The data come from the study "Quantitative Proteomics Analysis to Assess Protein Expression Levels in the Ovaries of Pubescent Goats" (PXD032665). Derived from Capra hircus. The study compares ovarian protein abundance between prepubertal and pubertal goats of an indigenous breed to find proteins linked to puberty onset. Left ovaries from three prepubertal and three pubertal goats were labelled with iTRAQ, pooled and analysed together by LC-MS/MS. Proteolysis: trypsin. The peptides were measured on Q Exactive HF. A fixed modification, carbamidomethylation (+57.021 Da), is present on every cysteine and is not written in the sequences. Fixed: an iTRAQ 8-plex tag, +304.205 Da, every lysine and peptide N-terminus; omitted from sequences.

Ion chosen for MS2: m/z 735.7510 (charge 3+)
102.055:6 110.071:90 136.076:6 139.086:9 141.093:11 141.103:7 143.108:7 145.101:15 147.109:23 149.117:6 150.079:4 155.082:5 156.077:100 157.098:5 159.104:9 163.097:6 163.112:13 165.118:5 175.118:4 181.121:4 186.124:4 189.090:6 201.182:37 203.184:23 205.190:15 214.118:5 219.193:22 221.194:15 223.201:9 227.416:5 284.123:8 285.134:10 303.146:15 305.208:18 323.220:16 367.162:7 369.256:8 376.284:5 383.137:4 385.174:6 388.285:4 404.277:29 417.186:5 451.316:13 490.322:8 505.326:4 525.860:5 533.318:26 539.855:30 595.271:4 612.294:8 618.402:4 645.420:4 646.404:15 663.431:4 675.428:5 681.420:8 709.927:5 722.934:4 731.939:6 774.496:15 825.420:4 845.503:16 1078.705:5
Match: VELKPGETLNVNFH
Confidence in the match: near certain, 99%
Not ruled out: none found
Modifications: only the fixed ones
Theoretical neutral mass: 2204.2415 Da
Error: -4.7 ppm
Share of listed intensity explained: 52%
Measured neutral mass: 2204.231 Da
Cleavage: one end was not made by the enzyme
Residues the ladder does not order: P5-E7, L9-N10
Ion assignments:
102.055  immonium E
110.071  immonium H
155.082  internal PG
156.077  y1
186.124  internal NV-28
214.118  internal NV
284.123  internal PGE
285.134  y2-18
303.146  y2
376.284  a1
404.277  b1
417.186  y3
505.326  a2
533.318  b2
539.855  b4^2
612.294  internal PGETLN
618.402  a3
646.404  b3
675.428  internal ELK
681.420  b7^2
722.934  b8-18^2
731.939  b8^2
845.503  b10^2
1078.705  b4